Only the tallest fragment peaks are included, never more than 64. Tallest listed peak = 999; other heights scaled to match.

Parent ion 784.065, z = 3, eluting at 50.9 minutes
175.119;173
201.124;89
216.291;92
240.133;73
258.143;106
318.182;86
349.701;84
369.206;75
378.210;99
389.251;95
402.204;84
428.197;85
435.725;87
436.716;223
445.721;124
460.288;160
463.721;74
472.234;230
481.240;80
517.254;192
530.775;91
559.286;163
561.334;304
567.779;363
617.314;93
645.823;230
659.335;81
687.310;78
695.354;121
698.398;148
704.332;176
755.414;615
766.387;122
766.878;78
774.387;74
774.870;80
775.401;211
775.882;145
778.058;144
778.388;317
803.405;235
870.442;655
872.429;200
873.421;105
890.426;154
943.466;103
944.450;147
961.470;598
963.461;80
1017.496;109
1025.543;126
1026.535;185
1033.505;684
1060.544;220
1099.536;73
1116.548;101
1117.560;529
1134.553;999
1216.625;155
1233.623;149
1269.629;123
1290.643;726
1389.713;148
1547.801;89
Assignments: none made
Candidate peptides: no peptide assigned

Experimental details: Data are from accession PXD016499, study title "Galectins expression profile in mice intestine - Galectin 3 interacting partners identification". Organism(s): Mus musculus. Recorded for this sample: strain: C57BL/6; material: jejunum enterocytes. The enzyme used for digestion was trypsin. Fragmentation was done with HCD.